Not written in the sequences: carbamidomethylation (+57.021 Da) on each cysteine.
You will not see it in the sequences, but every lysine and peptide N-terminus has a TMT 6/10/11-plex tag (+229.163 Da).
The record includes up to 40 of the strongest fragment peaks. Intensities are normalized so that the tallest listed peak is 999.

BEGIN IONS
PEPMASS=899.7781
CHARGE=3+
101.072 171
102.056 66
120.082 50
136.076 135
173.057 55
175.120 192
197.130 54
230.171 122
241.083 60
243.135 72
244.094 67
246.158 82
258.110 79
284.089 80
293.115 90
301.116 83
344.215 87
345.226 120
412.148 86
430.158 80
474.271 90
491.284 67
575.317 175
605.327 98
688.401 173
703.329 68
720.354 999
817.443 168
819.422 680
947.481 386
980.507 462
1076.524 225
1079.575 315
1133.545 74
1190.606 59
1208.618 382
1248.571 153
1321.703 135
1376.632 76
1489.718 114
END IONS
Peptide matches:
* NFNDVQEGDQLEVYEITEVAR 99%
Formula: C114[13C]4H182N29[15N]O42 | Monoisotopic mass: 2696.3132 Da | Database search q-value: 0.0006 | Precursor neutral mass: 2696.312 Da | Residues the ladder does not order: none
Labelled peaks: b4 (720.354), b5 (819.422), y8 (980.507), b6 (947.481), y10 (1208.618), y9 (1079.575), b7 (1076.524), y1 (175.120), y5 (575.317), y6 (688.401), Imm-Q (101.072), y7 (817.443), b9 (1248.571), Imm-Y (136.076), y11 (1321.703), tag ion (230.171), y3 (345.226), b11 (1489.718), b3 (605.327), int YE (293.115), y4 (474.271), b1 (344.215), int GDQ (301.116), y2 (246.158), int QEGD (430.158), int QE (258.110), b10 (1376.632), b8 (1133.545), int LE (243.135), b4-17 (703.329), int DQ (244.094), b2 (491.284), Imm-E (102.056), y10-18 (1190.606), int GD (173.057), Imm-F (120.082)

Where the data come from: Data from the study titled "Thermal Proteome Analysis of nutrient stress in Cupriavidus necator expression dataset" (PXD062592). The specimen is from Cupriavidus necator H16. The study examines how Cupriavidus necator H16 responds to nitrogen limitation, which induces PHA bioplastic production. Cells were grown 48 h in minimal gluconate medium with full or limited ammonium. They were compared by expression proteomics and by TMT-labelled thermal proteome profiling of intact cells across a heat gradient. The proteins underwent trypsin digestion. Run on Q Exactive. These are deconvoluted peaks, so an ion of higher charge, the precursor included, can appear at its 1+ m/z.